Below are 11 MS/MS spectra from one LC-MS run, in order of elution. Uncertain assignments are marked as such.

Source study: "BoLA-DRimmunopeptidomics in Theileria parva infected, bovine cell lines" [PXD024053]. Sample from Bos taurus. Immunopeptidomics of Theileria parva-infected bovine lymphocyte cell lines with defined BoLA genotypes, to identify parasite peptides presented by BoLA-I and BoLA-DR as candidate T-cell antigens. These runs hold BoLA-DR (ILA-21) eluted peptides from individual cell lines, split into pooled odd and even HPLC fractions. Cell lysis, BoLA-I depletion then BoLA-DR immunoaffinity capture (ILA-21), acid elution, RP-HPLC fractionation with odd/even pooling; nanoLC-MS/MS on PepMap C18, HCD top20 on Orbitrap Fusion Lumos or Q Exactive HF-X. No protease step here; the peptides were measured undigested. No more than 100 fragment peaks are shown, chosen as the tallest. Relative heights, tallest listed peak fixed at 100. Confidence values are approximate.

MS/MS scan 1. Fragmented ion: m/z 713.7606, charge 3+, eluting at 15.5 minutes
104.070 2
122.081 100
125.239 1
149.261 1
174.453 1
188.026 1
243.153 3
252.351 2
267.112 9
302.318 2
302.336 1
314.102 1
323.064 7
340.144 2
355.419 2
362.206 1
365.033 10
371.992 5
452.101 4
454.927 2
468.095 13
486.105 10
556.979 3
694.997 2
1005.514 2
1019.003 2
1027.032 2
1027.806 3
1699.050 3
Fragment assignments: no assignments
Peptide: not identified
Neutral mass: 2138.260 Da

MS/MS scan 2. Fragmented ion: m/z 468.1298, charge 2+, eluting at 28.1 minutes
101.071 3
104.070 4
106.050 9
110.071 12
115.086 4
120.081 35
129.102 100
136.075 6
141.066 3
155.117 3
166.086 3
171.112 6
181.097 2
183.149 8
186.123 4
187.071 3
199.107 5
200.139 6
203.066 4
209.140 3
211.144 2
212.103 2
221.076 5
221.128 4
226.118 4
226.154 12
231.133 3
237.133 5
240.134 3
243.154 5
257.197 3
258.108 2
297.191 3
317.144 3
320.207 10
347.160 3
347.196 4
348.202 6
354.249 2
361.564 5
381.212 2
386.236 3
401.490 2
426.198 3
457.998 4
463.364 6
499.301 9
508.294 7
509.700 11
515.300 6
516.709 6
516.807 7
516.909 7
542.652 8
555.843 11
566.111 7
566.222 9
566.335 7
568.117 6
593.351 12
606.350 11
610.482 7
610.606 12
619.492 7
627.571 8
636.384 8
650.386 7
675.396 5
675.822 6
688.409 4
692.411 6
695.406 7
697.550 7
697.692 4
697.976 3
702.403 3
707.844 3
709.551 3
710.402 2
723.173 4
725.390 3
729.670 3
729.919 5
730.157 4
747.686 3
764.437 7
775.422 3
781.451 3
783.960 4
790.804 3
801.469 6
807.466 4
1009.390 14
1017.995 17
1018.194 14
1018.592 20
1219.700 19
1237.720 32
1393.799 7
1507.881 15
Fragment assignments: no assignments
Peptide: unassigned
Neutral mass: 934.245 Da

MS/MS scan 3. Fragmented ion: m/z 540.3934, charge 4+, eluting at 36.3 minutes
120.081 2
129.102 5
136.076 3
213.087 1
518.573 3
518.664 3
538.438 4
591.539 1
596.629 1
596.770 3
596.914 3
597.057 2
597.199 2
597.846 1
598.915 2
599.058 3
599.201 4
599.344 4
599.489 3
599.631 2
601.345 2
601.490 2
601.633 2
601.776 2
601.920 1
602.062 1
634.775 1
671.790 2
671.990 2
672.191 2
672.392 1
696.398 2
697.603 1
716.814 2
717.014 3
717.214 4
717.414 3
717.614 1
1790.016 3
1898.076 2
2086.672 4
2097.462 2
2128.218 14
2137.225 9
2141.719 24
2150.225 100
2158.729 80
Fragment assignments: no assignments
Peptide: no peptide assigned
Neutral mass: 2157.544 Da

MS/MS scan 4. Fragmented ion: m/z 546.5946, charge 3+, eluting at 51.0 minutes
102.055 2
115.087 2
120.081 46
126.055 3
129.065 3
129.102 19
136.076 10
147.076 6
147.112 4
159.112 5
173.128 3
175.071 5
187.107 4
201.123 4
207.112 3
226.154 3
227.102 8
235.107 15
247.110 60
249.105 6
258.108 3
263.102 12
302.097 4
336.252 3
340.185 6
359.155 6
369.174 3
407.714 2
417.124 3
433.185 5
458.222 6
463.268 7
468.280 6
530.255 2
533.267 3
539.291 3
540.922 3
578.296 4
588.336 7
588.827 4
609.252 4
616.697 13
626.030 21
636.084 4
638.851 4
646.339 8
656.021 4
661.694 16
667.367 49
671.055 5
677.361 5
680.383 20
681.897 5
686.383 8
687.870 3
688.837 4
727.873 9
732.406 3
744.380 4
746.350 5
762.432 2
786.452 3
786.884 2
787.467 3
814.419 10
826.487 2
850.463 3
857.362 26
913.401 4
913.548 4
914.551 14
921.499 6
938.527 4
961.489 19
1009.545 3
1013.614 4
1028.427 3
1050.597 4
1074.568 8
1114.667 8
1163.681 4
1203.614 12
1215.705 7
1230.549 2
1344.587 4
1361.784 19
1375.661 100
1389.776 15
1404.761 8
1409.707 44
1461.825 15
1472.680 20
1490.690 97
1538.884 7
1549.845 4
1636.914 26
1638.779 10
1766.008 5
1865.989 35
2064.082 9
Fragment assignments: 147.112 y1 +K | 463.268 y4 +MGK | 578.296 y5 +D | 677.361 y6 +V | 814.419 y7 +H | 407.714 y7++ | 961.489 y8 +F | 1074.568 y9 +I | 1203.614 y10 +E | 1375.661 y12 +GD | 1490.690 y13 +D | 263.102 b2 +FD | 129.102 y1-H2O | 1472.680 y13-H2O | 235.107 a2 | 302.097 int. GDE | 417.124 int. DGDE | 102.055 immonium E | 120.081 immonium F
Peptide: FDGDEIFHVDMGKK
Match confidence: 99%
Theoretical neutral mass: 1636.7555 Da
Explained intensity: 36%
Neutral mass: 1636.762 Da

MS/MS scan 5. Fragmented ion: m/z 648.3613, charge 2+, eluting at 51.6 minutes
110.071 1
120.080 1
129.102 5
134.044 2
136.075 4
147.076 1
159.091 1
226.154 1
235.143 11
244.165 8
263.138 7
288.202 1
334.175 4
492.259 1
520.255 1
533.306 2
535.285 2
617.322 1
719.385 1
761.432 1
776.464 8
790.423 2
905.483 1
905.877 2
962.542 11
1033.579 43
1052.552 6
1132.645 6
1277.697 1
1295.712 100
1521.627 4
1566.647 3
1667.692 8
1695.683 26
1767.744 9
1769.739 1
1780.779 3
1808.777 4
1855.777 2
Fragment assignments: 244.165 y2 +PK | 535.285 y5 +SGF | 776.464 y7 +KI | 962.542 y8 +W | 1033.579 y9 +A | 1132.645 y10 +V | 263.138 b2 +YV | 334.175 b3 +A | 520.255 b4 +W | 761.432 b6 +KI | 905.483 b8 +SG | 1052.552 b9 +F | 129.102 y1-H2O | 226.154 y2-H2O | 235.143 a2 | 492.259 a4 | 1295.712 p | 120.080 immonium F | 136.075 immonium Y | 159.091 immonium W
Peptide: YVAWKISGFPK
Match confidence: 99%
Theoretical neutral mass: 1294.7074 Da
Explained intensity: 75%
Neutral mass: 1294.708 Da

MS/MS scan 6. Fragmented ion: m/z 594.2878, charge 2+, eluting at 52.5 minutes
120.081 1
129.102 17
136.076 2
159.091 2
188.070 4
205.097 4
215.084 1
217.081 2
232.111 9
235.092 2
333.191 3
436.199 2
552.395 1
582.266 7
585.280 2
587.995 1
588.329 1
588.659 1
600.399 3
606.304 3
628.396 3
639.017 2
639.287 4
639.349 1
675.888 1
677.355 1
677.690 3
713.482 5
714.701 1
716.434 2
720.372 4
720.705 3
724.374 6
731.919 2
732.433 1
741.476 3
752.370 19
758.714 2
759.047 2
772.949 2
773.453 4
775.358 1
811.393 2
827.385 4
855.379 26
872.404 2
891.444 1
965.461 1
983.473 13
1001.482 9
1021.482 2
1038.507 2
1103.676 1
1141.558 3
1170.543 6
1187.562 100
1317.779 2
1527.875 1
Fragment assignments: 205.097 y1 +W | 333.191 y2 +K | 436.199 y3 +C | 606.304 y5 +GI | 582.266 b4 | 639.287 b5 +G | 752.370 b6 +I | 855.379 b7 +C | 983.473 b8 +K | 965.461 b8-H2O | 724.374 a6 | 827.385 a7 | 585.280 p-H2O++ | 1187.562 p | 120.081 immonium F | 136.076 immonium Y | 159.091 immonium W
Peptide: RFYDGICKW
Match confidence: 90%
Theoretical neutral mass: 1186.5593 Da
Explained intensity: 63%
From protein: Menin (MEN1, Q0P5I0)
Neutral mass: 1186.561 Da
Probably mixed in: RKLMVIFSKVDLNTD [z=3] - 235.092 y2 | 628.396 b5 | 741.476 b6 | 891.444 y8 | 1038.507 y9 | 1103.676 b9

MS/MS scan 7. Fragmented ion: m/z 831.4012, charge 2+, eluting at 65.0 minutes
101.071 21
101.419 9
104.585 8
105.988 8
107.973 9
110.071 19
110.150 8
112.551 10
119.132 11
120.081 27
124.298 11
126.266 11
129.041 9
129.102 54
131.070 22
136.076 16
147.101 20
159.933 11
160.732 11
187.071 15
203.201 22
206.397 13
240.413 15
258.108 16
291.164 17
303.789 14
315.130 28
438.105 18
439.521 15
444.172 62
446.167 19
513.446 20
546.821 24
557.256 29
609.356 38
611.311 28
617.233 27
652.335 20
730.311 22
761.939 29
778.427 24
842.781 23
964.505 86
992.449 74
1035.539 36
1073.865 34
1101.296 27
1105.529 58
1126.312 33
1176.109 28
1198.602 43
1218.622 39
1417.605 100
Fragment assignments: 611.311 y5 | 992.449 y8 +MYS | 1105.529 y9 +L | 1218.622 y10 +L | 187.071 b2 +AD | 315.130 b3 +Q | 444.172 b4 +E | 557.256 b5 +L | 1417.605 b12 | 652.335 b6-H2O | 101.071 immonium Q | 110.071 immonium H | 136.076 immonium Y
Peptide: ADQELLMYSHDNII
Match confidence: 98%
Theoretical neutral mass: 1660.7767 Da
Explained intensity: 37%
From protein: Guanine nucleotide-binding protein G(I)/G(S)/G(T) subunit beta-2 (GNB2, P11017)
Neutral mass: 1660.788 Da

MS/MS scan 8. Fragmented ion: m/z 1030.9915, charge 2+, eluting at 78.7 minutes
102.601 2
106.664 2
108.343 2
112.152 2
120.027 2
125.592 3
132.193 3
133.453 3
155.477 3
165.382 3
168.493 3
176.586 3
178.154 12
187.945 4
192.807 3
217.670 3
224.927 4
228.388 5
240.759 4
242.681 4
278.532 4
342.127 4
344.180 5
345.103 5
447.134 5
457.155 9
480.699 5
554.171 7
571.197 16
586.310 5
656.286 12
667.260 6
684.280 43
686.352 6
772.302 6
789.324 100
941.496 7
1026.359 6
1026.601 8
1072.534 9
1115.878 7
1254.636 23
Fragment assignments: 789.324 y7 | 586.310 b5 | 941.496 b8 +LQN | 1072.534 b9 +M | 772.302 y7-NH3 | 1254.636 b11-H2O | 342.127 int. PED | 344.180 int. ELT | 345.103 int. DDN | 457.155 int. PEDD | 571.197 int. PEDDN | 684.280 int. PEDDNI
Peptide: LELTELQNMTVPEDDNIS
Match confidence: 60%
Other possibilities: anything else, 40%
Neutral mass: 2059.968 Da

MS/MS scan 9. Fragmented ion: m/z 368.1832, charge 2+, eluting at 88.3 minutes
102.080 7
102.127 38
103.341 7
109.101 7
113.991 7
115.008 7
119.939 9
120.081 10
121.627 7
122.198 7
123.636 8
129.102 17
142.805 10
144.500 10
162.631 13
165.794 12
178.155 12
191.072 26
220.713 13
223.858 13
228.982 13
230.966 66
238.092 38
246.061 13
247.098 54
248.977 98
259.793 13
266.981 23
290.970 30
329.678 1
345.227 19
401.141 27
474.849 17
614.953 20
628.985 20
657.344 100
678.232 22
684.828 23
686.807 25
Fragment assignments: no assignments
Peptide: unknown
Neutral mass: 734.352 Da

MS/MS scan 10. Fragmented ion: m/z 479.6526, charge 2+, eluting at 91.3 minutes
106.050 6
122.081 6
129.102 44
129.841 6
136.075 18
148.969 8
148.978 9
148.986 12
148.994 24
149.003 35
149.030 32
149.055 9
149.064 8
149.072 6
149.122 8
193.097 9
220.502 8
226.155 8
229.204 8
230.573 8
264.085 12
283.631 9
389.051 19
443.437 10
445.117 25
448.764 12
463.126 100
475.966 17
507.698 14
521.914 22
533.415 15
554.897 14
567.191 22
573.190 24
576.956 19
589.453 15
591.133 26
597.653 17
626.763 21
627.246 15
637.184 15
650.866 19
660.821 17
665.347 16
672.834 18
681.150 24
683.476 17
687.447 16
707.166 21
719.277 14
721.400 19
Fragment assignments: no assignments
Peptide: no confident match
Neutral mass: 957.291 Da

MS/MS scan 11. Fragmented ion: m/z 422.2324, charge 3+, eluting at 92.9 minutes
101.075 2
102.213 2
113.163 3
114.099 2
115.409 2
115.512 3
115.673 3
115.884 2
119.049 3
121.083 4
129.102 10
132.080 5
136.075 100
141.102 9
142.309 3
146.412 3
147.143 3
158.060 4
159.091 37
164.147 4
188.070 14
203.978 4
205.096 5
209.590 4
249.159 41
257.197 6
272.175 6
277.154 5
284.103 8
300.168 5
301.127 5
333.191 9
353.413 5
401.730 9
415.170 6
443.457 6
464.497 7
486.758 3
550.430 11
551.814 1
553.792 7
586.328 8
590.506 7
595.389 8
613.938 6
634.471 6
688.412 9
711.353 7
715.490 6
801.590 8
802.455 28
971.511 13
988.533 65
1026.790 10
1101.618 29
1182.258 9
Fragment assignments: 205.096 y1 +W | 333.191 y2 +K | 688.412 y5 +NIK | 802.455 y6 +N | 401.730 y6++ | 988.533 y7 +W | 1101.618 y8 +L | 277.154 b2 +YL | 971.511 y7-NH3 | 249.159 a2 | 257.197 int. KK | 272.175 int. LW-CO | 300.168 int. LW | 301.127 int. WN | 415.170 int. WNN | 136.075 immonium Y | 159.091 immonium W
Peptide: YLWNNIKKW
Match confidence: 95%
Theoretical neutral mass: 1263.6764 Da
Explained intensity: 64%
Neutral mass: 1263.675 Da